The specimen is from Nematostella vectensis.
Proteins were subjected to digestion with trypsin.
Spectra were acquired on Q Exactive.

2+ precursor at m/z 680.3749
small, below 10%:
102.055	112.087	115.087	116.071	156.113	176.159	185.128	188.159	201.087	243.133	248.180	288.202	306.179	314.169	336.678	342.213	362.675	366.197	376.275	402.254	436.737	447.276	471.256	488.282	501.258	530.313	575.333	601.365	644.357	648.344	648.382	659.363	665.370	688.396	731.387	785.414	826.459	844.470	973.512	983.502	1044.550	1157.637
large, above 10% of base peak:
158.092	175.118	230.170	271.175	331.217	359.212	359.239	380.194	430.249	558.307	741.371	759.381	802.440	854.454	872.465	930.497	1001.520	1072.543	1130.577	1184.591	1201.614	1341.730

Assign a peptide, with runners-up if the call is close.
(tmt)-EAQNSLEALR, confident, 99%

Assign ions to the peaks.
imm E 102.055, imm R-NH3 112.087, y1-NH3 158.092, y1 175.118, internal-AL 185.128, internal-EA 201.087, cleaved tag 230.170, internal-LE 243.133, y2-NH3 271.175, y2 288.202, internal-LEA 314.169, a1 331.217, y3-NH3 342.213, b1 359.212, y3 359.239, a2 402.254, b2 430.249, y4-NH3 471.256, y4 488.282, a3 530.313, b3 558.307, y5 601.365, y6 688.396, a5 731.387, b5-H2O 741.371, b5 759.381, y7-NH3 785.414, y7 802.440, a6 844.470, b6-H2O 854.454, b6 872.465, y8 930.497, b7-H2O 983.502, a8 1044.550, b8 1072.543